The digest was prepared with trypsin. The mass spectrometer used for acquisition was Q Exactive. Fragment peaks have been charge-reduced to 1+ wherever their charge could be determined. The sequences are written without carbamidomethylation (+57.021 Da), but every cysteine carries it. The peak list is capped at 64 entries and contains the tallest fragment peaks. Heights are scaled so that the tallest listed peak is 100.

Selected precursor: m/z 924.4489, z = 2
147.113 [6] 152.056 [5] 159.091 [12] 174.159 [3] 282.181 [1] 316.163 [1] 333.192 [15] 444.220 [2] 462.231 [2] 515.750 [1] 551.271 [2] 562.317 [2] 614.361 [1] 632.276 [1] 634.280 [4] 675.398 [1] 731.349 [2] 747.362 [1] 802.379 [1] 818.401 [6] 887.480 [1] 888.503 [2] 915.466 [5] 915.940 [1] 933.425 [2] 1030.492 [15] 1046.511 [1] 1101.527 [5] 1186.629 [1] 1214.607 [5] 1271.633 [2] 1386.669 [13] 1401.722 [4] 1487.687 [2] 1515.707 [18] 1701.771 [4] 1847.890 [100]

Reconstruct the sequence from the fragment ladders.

Neutral precursor mass: 1846.883 Da, from m/z 924.4489 at charge 2+.

Start at 19.018 (water plus a proton) and follow the y series from the C-terminus:
y1 147.113: +128.095 = K
y2 333.192: +186.079 = W
y3 462.231: +129.039 = E
y5 634.280: +172.049 = possibly D + G
y6 747.362: +113.082 = L/I
y7 818.401: +71.039 = A
y8 933.425: +115.024 = D
y9 1046.511: +113.086 = L/I
Last y -> MH+ (whole peptide): 801.38 = residues left unassigned

From the N-terminus, the b series, with one proton (1.007) as its origin:
b ion 632.276: +631.269 = residues left unassigned
b ion 731.349: +99.073 = V
b ion 802.379: +71.030 = A
b ion 915.466: +113.087 = L/I
b ion 1030.492: +115.026 = D
b ion 1101.527: +71.035 = A
b ion 1214.607: +113.080 = L/I
b ion 1271.633: +57.026 = G
b ion 1386.669: +115.036 = D
b ion 1515.707: +129.038 = E
b ion 1701.771: +186.064 = W
Step from the last b ion to MH+ less water: 128.11 = K

Sequence with mass gaps: <631.269>VALDALGDEWK. Any L could be I.

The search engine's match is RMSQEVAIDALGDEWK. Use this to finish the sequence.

631.269 = RMSQE (calculated 631.275)
Peptide mass: 1846.888 Da (calculated).

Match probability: 99%
Assignments:
147.113 y1
159.091 immonium W
316.163 y2-NH3
333.192 y2
444.220 y3-H2O
462.231 y3
515.750 b9²⁺
551.271 b10²⁺
632.276 b5
634.280 y5
731.349 b6
747.362 y6
802.379 b7
818.401 y7
915.466 b8
915.940 prec-NH3²⁺
933.425 y8
1030.492 b9
1046.511 y9
1101.527 b10
1214.607 b11
1271.633 b12
1386.669 b13
1515.707 b14
1701.771 b15
1847.890 prec